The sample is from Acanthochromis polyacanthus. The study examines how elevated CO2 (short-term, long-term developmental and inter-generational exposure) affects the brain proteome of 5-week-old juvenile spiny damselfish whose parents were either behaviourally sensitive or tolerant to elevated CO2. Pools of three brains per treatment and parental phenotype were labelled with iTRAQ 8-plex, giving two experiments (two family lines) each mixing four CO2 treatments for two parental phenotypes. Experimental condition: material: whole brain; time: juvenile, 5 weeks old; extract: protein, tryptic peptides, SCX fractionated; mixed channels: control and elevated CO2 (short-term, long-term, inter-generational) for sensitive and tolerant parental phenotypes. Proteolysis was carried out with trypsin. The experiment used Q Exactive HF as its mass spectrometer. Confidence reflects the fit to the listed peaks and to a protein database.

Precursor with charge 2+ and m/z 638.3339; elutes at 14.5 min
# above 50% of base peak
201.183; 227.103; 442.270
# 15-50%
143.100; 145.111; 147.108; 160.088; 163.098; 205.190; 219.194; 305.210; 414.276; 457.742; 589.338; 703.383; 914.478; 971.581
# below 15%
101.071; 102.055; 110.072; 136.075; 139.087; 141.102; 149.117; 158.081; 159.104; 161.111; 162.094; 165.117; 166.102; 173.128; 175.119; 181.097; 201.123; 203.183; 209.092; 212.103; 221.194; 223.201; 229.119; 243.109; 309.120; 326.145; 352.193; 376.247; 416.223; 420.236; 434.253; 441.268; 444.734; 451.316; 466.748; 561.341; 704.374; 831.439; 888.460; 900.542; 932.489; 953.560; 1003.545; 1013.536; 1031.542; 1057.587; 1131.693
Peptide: (itraq8)-HFNQTVEP - 0.99
Chemical formula: C50[13C]7H86N15[15N]O17
Share of listed intensity explained: 39%
Bond coverage: 5 of 7
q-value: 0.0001
Precursor neutral mass: 1274.653 Da
Order taken from the database: V6-P8
Labelled peaks: 101.071 = Q immonium, 102.055 = E immonium, 110.072 = H immonium, 227.103 = y2-H2O, 305.210 = intact tag, 414.276 = a1, 416.223 = b4++, 442.270 = b1, 457.742 = b5-H2O++, 466.748 = b5++, 561.341 = a2, 589.338 = b2, 703.383 = b3, 831.439 = b4, 914.478 = b5-H2O, 932.489 = b5, 1013.536 = b6-H2O